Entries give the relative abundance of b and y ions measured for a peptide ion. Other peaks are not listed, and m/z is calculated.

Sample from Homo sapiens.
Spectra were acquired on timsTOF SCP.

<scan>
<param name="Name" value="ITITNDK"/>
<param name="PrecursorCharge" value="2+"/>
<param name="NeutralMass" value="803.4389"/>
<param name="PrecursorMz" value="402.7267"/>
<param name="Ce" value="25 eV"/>
<mz>691.362 590.314 477.230 376.183 262.140</mz>
<I>59 33 100 25 52</I>
<ann>"y6" "y5" "y4" "y3" "y2"</ann>
</scan>

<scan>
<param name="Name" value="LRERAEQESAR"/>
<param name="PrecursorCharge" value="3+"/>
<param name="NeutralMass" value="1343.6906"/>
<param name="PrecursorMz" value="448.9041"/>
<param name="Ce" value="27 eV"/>
<mz>719.332 590.289 585.797 550.278 538.260 506.762 462.231 399.235 278.172</mz>
<I>47 66 41 100 81 85 78 76 32</I>
<ann>"y6" "y5" "b10++" "b9++" "y9++" "b8++" "y4" "b3" "b4++"</ann>
</scan>

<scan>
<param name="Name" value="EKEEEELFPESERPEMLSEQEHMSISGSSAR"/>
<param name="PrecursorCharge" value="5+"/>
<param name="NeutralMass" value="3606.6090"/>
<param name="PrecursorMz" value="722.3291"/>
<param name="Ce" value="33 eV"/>
<mz>939.920 887.399 865.399 774.315 764.390 677.358 645.299 645.273 516.230 477.242 444.203</mz>
<I>33 100 41 39 60 43 59 34 50 40 84</I>
<ann>"y17++" "b7" "b14++" "b6" "y8" "y7" "y12++" "b5" "b4" "y5" "b7++"</ann>
</scan>

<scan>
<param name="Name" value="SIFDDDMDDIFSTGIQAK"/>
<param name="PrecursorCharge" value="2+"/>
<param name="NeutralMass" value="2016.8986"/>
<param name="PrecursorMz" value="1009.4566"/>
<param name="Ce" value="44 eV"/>
<mz>1440.667 1194.600 964.546 939.340 851.462 824.313 704.394 693.273 617.362 578.246 516.314 463.219 348.192 346.208</mz>
<I>56 36 86 44 48 93 100 66 68 64 93 52 44 60</I>
<ann>"y13" "y11" "y9" "b8" "y8" "b7" "y7" "b6" "y6" "b5" "y5" "b4" "b3" "y3"</ann>
</scan>

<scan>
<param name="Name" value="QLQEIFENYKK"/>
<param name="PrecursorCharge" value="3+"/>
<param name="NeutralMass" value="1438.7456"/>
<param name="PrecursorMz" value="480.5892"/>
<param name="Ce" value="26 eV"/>
<mz>1070.552 941.509 828.425 681.357 647.327 612.335 599.809 552.314 535.779 499.251 471.258 438.271 414.716 341.182 276.661 275.208 242.150</mz>
<I>26 27 57 30 5 49 67 32 84 45 51 49 100 72 69 14 57</I>
<ann>"y8" "y7" "y6" "y5" "b10++" "b5" "y9++" "y4" "y8++" "b4" "y7++" "y3" "y6++" "y5++" "y4++" "y2" "b2"</ann>
</scan>

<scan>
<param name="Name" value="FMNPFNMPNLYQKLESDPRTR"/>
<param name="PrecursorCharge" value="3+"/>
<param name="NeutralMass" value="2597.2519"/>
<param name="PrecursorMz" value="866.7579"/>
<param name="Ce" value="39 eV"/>
<mz>1103.557 924.475 882.364 858.955 529.320 430.715 393.159</mz>
<I>41 35 33 71 61 100 58</I>
<ann>"y18++" "y15++" "b7" "y14++" "y4" "y7++" "b3"</ann>
</scan>

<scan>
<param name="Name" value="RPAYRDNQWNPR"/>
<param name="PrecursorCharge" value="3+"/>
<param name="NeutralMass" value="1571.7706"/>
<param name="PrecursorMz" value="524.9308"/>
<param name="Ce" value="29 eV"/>
<mz>929.422 814.395 708.842 700.353 699.837 660.316 651.310 644.363 624.797 572.294 501.249 488.262 437.220 325.198 322.685 286.651</mz>
<I>39 31 64 100 87 60 70 7 60 38 51 45 62 56 79 70</I>
<ann>"y7" "y6" "y11++" "y5" "b11++" "y10++" "b10++" "b5" "y9++" "y4" "b8++" "b4" "b7++" "b3" "b5++" "y4++"</ann>
</scan>